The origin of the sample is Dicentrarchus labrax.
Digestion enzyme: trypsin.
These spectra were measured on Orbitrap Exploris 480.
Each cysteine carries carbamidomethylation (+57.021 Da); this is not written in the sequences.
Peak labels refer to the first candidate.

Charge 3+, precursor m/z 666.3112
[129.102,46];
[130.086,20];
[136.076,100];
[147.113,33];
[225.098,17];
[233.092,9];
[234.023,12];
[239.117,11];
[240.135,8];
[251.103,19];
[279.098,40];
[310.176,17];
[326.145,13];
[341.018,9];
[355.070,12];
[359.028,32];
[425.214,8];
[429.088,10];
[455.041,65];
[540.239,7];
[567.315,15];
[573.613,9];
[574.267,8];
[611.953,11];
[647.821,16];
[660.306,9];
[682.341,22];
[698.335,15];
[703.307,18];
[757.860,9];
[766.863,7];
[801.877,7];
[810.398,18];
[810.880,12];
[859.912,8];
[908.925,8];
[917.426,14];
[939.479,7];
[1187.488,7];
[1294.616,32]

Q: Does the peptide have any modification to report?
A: Negative.

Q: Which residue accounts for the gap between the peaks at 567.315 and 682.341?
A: It works out to 115.026, which fits aspartate (D) (residue mass 115.027).

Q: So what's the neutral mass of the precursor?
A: Computed: 1995.912 Da. Method: (m/z − 1.00728) × 3.

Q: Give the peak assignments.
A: y1-H2O+ = 129.102 | y1-NH3+ = 130.086 | imm Y = 136.076 | y1+ = 147.113 | int(SH) = 225.098 | a2+ = 251.103 | b2+ = 279.098 | y2+ = 310.176 | int(SHT) = 326.145 | int(VSHT) = 425.214 | y5+ = 567.315 | y15+++ = 573.613 | y16+++ = 611.953 | p-H2O+++ = 660.306 | y6+ = 682.341 | y12++ = 698.335 | b6+ = 703.307 | y13-H2O++ = 757.860 | y13++ = 766.863 | y15++ = 859.912 | y16++ = 917.426 | y8+ = 939.479 | b10+ = 1187.488 | y11+ = 1294.616

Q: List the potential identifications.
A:
1. YDVSHTPEEEKDGSLYK - very strong, 99%